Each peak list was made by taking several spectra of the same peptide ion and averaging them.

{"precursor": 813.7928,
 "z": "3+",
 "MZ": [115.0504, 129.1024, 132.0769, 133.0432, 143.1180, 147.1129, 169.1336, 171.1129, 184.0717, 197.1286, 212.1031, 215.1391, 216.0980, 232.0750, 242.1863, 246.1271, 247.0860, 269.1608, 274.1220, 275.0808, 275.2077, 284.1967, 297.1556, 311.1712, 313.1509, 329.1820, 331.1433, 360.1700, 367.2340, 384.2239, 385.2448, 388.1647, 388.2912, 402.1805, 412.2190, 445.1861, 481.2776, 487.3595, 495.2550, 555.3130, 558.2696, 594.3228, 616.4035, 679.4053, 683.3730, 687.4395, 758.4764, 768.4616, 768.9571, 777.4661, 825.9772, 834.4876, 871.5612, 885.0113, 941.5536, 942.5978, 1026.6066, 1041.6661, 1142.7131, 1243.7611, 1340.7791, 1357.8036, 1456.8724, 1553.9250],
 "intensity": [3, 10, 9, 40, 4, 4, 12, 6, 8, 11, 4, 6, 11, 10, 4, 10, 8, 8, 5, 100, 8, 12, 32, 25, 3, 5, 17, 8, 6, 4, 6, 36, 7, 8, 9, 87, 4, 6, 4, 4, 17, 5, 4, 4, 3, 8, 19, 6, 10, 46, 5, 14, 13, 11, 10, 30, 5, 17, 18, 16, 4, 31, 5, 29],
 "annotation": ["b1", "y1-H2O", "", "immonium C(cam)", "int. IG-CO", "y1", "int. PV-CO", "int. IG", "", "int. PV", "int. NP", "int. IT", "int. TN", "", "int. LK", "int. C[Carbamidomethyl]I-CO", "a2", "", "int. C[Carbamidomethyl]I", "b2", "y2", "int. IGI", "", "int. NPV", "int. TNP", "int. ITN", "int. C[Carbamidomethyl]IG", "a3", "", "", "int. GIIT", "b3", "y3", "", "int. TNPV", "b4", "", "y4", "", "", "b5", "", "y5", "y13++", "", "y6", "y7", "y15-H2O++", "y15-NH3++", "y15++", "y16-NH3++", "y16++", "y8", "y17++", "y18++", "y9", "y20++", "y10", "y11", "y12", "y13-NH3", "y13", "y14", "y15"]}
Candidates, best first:
#1 [Carbamyl]-AC[Carbamidomethyl]IGIITNPVNTTVAIAAEVLKK - 99%
Mods: carbamylation on the N-terminus and carbamidomethylation on C2 | Formula: C107H187N29O33S | Calculated monoisotopic mass: 2438.3567 Da | Cleavages seen: 22 of 22

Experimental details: organism=Escherichia coli. Tandem mass spectra were obtained by HCD.